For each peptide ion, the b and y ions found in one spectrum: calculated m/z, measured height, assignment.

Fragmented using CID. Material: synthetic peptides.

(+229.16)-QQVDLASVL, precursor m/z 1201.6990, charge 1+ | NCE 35
358.229   31 [b1], 486.287   125 [b2], 585.356   156 [b3], 700.383   921 [b4],
813.467   624 [b5], 884.504   999 [b6], 971.536   640 [b7], 1070.604   780 [b8]

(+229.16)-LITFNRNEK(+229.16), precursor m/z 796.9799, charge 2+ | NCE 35
343.254   420 [b1], 376.276   430 [y1], 445.256   10 [y5^2], 456.338   330 [b2],
487.803   70 [b6^2], 505.318   90 [y2], 518.790   50 [y6^2], 544.824   50 [b7^2],
557.386   170 [b3], 569.314   70 [y7^2], 609.346   390 [b8^2], 619.361   230 [y3],
625.856   100 [y8^2], 704.454   70 [b4], 775.462   999 [y4], 818.497   80 [b5],
889.505   110 [y5], 974.598   160 [b6], 1036.574   180 [y6], 1088.641   80 [b7],
1137.621   490 [y7], 1217.684   460 [b8], 1250.705   490 [y8]

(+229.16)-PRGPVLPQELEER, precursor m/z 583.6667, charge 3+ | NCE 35
175.119   123 [y1], 242.166   49 [b2^2], 270.676   25 [b3^2], 273.648   37 [y4^2],
304.162   691 [y2], 319.203   37 [b4^2], 327.223   25 [b1], 338.169   25 [y5^2],
368.737   197 [b5^2], 402.198   62 [y6^2], 425.279   826 [b6^2], 433.204   99 [y3],
450.725   925 [y7^2], 473.805   123 [b7^2], 483.324   111 [b2], 507.267   86 [y8^2],
537.835   308 [b8^2], 540.346   136 [b3], 546.288   296 [y4], 556.801   456 [y9^2],
602.356   703 [b9^2], 605.327   37 [y10^2], 633.838   37 [y11^2], 637.398   37 [b4],
658.898   222 [b10^2], 675.331   284 [y5], 711.889   37 [y12^2], 723.419   999 [b11^2],
736.467   296 [b5], 787.941   432 [b12^2], 803.389   173 [y6], 849.551   654 [b6],
900.442   579 [y7], 1013.526   62 [y8], 1074.662   25 [b8], 1203.705   25 [b9],
1209.647   12 [y10], 1266.669   25 [y11]

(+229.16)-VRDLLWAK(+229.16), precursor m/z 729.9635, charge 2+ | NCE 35
329.239   120 [b1], 376.276   629 [y1], 413.771   30 [b5^2], 430.284   609 [y5^2],
447.313   360 [y2], 485.340   230 [b2], 487.797   30 [y6^2], 506.811   40 [b6^2],
542.329   90 [b7^2], 565.848   140 [y7^2], 600.367   669 [b3], 633.392   500 [y3],
713.451   260 [b4], 746.476   160 [y4], 826.535   300 [b5], 859.560   999 [y5],
974.587   410 [y6], 1012.614   200 [b6], 1083.651   380 [b7], 1130.688   40 [y7]

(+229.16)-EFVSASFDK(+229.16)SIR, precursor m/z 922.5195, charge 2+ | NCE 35
359.213   150 [b1], 375.235   20 [y3], 506.281   250 [b2], 576.832   60 [y8^2],
605.350   200 [b3], 620.348   10 [y9^2], 669.883   20 [y10^2], 692.382   120 [b4],
732.493   999 [y4], 735.406   60 [b9^2], 743.417   190 [y11^2], 763.419   110 [b5],
778.922   80 [b10^2], 835.464   140 [b11^2], 847.520   50 [y5], 850.451   90 [b6],
994.588   70 [y6], 997.519   20 [b7], 1081.620   130 [y7], 1112.546   689 [b8],
1152.657   110 [y8], 1239.689   300 [y9], 1338.758   100 [y10], 1469.804   40 [b9],
1485.826   110 [y11], 1556.836   20 [b10], 1669.920   60 [b11]